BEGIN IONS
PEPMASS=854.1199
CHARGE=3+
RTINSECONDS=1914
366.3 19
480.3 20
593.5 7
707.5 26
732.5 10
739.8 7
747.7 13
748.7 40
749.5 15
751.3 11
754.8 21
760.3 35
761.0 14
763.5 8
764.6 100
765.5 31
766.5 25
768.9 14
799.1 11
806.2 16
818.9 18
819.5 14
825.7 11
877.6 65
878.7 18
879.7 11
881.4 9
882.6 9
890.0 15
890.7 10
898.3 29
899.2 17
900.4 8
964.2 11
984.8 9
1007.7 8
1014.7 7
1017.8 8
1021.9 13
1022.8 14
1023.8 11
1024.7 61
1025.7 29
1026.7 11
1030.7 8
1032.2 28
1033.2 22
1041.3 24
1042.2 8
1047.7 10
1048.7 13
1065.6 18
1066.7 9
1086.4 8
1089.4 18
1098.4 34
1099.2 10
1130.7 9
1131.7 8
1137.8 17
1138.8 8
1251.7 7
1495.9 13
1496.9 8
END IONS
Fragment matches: 366.3 y3, 480.3 y4, 593.5 y5, 707.5 y6, 739.8 y13-H2O++, 748.7 y13++, 760.3 b14-H2O++, 764.6 y7, 765.5 y7 13C, 768.9 b14++, 799.1 y14++, 877.6 y8, 878.7 y8 13C, 898.3 y16++, 984.8 b18++, 1007.7 y9-NH3, 1024.7 y9, 1025.7 y9 13C, 1032.2 b19-H2O++, 1041.3 b19++, 1047.7 b10-H2O, 1048.7 b10-NH3, 1065.6 b10, 1066.7 b10 13C, 1098.4 b20++, 1137.8 y10, 1138.8 y10 13C, 1251.7 y11, 1495.9 y13, 1496.9 y13 13C
Sequence: QK(+8.01)VEGSEPTTPFNLFIGNLNPNK(+8.01) (firm, 99%)
Chemical formula: C102[13C]12H178N26[15N]4O36; Calculated mass: 2559.3304 Da; Precursor mass error: +2.9 ppm; Organism: Mus musculus

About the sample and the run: Species sampled: Mus musculus. Peptides were generated by digestion with trypsin. The instrument in this experiment was LTQ Orbitrap Velos; ions were fragmented by CID. Fragment m/z values are accurate only to about 0.5.